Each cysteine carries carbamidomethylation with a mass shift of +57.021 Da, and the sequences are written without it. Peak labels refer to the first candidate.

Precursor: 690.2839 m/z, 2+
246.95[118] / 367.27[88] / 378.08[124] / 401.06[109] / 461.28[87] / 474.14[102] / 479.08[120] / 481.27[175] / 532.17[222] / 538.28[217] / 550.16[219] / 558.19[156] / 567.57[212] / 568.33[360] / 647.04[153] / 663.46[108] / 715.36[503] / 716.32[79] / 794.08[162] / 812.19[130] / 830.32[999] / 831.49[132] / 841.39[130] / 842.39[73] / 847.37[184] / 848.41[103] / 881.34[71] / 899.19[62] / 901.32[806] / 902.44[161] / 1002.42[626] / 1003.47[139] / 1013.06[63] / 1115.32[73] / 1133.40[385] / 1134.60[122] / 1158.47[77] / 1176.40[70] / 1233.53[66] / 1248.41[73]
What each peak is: 246.95 [b2], 367.27 [y3], 378.08 [b3], 479.08 [b4], 481.27 [y4], 532.17 [b5-H2O], 550.16 [b5], 558.19 [y10-H2O^2], 568.33 [y5], 715.36 [y6], 716.32 [y6 isotope], 812.19 [b7], 830.32 [y7], 831.49 [y7 isotope], 881.34 [b8-H2O], 899.19 [b8], 901.32 [y8], 902.44 [y8 isotope], 1002.42 [y9], 1003.47 [y9 isotope], 1115.32 [y10-H2O], 1133.40 [y10], 1134.60 [y10 isotope], 1158.47 [b10-H2O], 1176.40 [b10], 1233.53 [b11], 1248.41 [y11]
Putative peptide: MDMTADFSNYGK - 0.99
Mods: none; Theoretical neutral mass: 1378.5533 Da; Error: -0.1 ppm; Share of listed intensity explained: 78%; Bond coverage: 11 of 11; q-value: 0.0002; Protein match: Cell wall-associated protease (wprA, P54423); Residues: 612-623; Observed mass: 1378.553 Da; Stretches of unproven order: none

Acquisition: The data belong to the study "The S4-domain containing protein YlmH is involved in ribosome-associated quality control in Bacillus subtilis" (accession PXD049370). The analysed material came from Bacillus subtilis subsp. subtilis str. 168. The study looks for new ribosome rescue factors in Bacillus subtilis and identifies YlmH as a ribosome-associated quality control factor. Proteomics of anti-FLAG pull-downs (YlmH-FLAG, other tagged proteins and an untagged control) confirmed that YlmH co-purifies with 50S ribosomal subunit proteins. Conditions of this sample: strain: 168; material: cells; medium: LB; extract: anti-FLAG affinity pull-down, in-gel tryptic digest. Enzyme: trypsin. Acquisition was done on Q Exactive Plus. MS2 resolution: low (0.5 m/z tolerance).